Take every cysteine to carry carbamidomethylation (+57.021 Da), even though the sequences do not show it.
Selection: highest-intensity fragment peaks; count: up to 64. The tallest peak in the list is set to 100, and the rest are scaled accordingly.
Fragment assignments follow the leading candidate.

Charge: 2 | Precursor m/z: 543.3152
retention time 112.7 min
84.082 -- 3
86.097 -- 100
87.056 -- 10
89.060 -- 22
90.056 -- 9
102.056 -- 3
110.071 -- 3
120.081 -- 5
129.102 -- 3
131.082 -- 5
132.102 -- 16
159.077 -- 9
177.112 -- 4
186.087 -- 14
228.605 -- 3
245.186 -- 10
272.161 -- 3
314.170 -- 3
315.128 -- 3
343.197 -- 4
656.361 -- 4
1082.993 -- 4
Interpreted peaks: 132.102 [y1 +L], 245.186 [y2 +L], 159.077 [b2 +SA], 272.161 [b3 +L], 343.197 [b4 +A], 656.361 [b7 +ELA], 131.082 [a2], 186.087 [AN internal], 314.170 [LAE internal], 86.097 [immonium L/I], 87.056 [immonium N], 102.056 [immonium E]
Candidate peptides:
* SALAELAANLL (0.99)
Modified residues: none
Molecular formula: C48H84N12O16
Calculated monoisotopic mass: 1084.6128 Da
Share of listed intensity explained: 75%
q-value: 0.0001

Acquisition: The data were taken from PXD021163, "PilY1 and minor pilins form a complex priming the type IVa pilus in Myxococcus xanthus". The sample originates from Myxococcus xanthus DK 1622. Conditions of this sample: strain: DK1622 derivative. The sample was digested using trypsin. Which instrument? Q Exactive.